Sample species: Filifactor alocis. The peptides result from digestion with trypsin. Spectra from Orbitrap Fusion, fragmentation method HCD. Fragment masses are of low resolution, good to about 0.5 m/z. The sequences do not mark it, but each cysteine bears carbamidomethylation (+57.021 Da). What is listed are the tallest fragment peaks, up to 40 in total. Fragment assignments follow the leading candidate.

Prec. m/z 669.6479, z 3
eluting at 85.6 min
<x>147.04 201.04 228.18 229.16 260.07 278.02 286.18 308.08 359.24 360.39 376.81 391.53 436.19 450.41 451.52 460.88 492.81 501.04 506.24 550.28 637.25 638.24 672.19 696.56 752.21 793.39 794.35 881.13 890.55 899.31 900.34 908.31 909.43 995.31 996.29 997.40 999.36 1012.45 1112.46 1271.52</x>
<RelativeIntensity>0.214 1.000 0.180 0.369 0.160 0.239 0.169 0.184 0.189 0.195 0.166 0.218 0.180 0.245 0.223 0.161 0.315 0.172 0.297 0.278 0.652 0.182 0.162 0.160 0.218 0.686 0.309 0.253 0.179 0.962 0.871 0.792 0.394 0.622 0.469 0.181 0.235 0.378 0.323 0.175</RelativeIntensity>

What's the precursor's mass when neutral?
Computed: 2005.922 Da. Method: (m/z − 1.00728) × 3.

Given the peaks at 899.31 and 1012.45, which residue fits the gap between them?
It works out to 113.14, which fits leucine or isoleucine (L/I) (residue mass 113.08).

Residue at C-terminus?
Lysine (K)

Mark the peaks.
147.04 is y1 | 201.04 is a2 | 229.16 is b2 | 260.07 is y2-H2O | 278.02 is y2 | 286.18 is b3 | 376.81 is b7 2+ | 450.41 is b8 2+ | 506.24 is y4 | 550.28 is b10 2+ | 637.25 is y5 | 638.24 is y5 isotope | 752.21 is b7 | 793.39 is y7 | 794.35 is y7 isotope | 881.13 is y16-H2O 2+ or b8-H2O | 899.31 is b8 | 908.31 is y8 | 909.43 is y8 isotope | 995.31 is y9 | 996.29 is y9 isotope | 1012.45 is b9 | 1271.52 is b12

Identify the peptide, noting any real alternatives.
1. DLGIHSEM[Oxidation]ISDGVMDLMK - firm, 99%

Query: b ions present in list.
b2, b3, b7, b8, b9, b10 and b12.

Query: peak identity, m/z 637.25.
The peak at m/z 637.25 is assigned to y5, which represents the last 5 residues (MDLMK), charge 1+.

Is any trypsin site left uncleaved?
No missed sites.